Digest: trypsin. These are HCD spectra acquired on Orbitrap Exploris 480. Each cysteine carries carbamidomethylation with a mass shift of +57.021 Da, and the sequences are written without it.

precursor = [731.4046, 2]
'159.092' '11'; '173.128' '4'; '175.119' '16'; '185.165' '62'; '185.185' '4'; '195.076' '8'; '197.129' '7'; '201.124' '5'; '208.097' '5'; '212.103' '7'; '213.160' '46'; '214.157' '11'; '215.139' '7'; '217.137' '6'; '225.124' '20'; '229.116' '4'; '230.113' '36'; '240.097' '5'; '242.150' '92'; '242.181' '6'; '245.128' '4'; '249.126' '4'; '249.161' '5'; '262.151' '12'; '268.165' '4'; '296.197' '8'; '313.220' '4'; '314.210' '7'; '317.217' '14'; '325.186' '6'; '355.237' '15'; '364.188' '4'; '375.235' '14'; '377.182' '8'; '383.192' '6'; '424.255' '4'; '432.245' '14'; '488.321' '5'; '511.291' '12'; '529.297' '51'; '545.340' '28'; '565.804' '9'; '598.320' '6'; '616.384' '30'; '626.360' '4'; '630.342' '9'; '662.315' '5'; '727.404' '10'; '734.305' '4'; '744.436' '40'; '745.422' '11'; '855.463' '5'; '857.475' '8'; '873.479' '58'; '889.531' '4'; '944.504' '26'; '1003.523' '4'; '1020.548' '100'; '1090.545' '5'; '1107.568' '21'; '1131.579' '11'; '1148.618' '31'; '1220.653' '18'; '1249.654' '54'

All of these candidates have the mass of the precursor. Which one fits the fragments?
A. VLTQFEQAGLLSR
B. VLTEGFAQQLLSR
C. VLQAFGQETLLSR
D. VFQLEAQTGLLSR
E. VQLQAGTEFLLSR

Best fit: A
How many b and y ions match? 12 for A, 10 for B, 6 for C, 5 for D and 4 for E.

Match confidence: 0.99
What each peak is: y9 1020.548 | internal AGL 242.150 | a2 185.165 | y8 873.479 | y11 1249.654 | b2 213.160 | y7 744.436 | internal TQ 230.113 | y6 616.384 | y5 545.340 | y1 175.119 | y3 375.235 | y2 262.151 | y10-NH3 1131.579 | y7-NH3 727.404 | y10-H2O++ 565.804 | b3-H2O 296.197 | internal TQF 377.182 | b3 314.210 | internal LT-H2O 197.129 | internal LT 215.139 | internal TQ-H2O 212.103 | internal LS 201.124 | y8-H2O 855.463 | y4 488.321 | y9-NH3 1003.523 | b4-H2O 424.255 | y2-NH3 245.128 | internal LS-CO 173.128